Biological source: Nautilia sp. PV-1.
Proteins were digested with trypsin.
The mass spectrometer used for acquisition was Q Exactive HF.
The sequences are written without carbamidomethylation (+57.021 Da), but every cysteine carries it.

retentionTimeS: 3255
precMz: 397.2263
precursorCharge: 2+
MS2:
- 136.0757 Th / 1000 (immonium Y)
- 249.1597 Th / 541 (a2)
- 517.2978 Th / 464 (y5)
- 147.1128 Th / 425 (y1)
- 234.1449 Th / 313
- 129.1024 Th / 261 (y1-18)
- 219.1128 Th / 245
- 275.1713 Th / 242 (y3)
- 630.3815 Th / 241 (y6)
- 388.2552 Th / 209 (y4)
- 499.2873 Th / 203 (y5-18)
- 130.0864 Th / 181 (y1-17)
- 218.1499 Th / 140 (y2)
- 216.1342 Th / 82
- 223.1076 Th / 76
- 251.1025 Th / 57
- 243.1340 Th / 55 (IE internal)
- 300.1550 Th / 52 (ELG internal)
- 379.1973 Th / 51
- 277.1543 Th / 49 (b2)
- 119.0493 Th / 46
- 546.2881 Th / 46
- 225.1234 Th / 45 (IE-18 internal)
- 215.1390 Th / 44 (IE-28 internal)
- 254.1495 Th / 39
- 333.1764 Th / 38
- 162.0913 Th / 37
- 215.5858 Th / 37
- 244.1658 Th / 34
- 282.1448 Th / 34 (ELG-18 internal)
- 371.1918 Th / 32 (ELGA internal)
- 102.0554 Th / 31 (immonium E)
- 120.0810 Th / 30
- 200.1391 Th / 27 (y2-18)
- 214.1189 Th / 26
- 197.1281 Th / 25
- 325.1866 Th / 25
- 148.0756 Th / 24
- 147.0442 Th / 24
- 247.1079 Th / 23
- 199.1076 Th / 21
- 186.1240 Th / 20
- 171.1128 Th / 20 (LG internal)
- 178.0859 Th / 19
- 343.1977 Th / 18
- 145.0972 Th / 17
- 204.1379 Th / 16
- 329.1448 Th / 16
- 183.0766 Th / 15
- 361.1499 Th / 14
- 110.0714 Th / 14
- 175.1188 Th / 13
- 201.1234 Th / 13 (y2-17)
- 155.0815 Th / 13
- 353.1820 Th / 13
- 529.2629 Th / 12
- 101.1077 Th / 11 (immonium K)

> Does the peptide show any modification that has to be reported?
No, nothing to report.

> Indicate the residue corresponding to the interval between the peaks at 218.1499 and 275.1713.
Peak-to-peak difference 57.0214; matches glycine (G), residue mass 57.0215.

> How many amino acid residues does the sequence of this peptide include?
Peptide length = 7 residues.

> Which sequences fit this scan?
1) YIELGAK - 99%

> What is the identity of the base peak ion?
m/z 136.0757 = immonium Y; the immonium ion of tyrosine.

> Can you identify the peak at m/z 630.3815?
The signal at m/z 630.3815 is annotated y6: the last 6 residues (IELGAK), charge 1+.